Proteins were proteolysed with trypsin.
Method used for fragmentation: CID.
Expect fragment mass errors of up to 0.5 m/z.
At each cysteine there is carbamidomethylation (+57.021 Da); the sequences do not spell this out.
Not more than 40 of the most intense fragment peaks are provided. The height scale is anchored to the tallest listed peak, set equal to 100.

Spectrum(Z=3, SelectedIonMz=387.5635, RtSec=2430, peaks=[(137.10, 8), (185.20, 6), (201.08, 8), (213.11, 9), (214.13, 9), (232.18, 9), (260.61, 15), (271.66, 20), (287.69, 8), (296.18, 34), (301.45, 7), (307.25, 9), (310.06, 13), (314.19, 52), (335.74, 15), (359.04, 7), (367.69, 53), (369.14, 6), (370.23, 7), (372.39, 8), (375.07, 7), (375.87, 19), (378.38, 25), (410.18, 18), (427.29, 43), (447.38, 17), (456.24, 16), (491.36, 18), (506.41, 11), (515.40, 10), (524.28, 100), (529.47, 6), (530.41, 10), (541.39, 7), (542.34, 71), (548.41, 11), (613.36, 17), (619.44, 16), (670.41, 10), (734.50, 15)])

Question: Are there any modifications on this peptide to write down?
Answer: Yes. Mods: a heavy SILAC label on K2 and a heavy SILAC label on R10.

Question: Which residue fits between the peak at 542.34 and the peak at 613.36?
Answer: Gap 71.02: alanine (A), residue mass 71.04.

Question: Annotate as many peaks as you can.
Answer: 185.20 -> y1, 314.19 -> y2, 427.29 -> y3, 542.34 -> y4, 271.66 -> y4(2+), 613.36 -> y5, 307.25 -> y5(2+), 670.41 -> y6, 335.74 -> y6(2+), 456.24 -> y8(2+), 524.28 -> y9(2+), 378.38 -> b3, 491.36 -> b4, 548.41 -> b5, 619.44 -> b6, 734.50 -> b7, 367.69 -> b7(2+), 296.18 -> y2-H2O, 447.38 -> y8-H2O(2+), 515.40 -> y9-H2O(2+), 232.18 -> b2-H2O, 530.41 -> b5-H2O, 301.45 -> b6-H2O(2+)

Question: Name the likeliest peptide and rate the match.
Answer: LK[+8.0142]QLGADIER[+10.0083]
Assignment confidence: 0.99

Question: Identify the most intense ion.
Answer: Peak at m/z 524.28, assigned y9(2+): the last 9 residues (KQLGADIER), charge 2+.

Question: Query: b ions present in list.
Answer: b3, b4, b5, b6 and b7.